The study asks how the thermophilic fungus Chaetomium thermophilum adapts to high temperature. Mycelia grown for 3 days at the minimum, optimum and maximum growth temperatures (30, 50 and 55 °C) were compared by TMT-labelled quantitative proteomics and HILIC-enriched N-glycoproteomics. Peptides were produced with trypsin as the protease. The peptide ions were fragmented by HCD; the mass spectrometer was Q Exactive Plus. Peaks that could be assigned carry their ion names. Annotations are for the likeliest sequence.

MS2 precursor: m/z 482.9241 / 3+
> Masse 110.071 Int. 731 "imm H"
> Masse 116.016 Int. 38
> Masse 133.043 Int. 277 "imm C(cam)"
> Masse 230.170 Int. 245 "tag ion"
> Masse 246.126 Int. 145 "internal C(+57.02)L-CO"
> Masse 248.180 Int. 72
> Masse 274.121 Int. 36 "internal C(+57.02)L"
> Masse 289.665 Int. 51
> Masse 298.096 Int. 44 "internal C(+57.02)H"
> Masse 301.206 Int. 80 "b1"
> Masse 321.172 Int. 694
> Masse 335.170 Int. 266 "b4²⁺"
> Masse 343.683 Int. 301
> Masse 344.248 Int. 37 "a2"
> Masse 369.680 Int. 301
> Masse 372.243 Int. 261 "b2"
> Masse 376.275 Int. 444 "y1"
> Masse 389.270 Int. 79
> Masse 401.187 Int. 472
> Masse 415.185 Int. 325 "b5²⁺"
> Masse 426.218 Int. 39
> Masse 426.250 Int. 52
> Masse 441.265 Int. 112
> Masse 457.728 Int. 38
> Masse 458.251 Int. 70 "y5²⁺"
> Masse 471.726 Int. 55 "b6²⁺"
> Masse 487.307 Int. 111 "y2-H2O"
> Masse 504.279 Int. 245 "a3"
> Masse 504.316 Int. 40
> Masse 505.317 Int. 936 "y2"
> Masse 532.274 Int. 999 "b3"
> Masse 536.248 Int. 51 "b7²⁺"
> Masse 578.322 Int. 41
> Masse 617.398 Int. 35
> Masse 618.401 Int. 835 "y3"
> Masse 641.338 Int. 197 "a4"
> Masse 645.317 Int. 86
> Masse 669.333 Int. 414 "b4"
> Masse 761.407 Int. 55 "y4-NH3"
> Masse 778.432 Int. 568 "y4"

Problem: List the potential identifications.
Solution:
#1 (+229.16)-AAC(+57.02)HC(+57.02)LEK(+229.16): 0.99

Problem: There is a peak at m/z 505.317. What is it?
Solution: m/z 505.317 is assigned as y2, that is, the last 2 residues (EK), charge 1+.

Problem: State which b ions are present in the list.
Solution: b1, b2, b3, b4, b5, b6 and b7.

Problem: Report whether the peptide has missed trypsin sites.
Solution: Count: 0.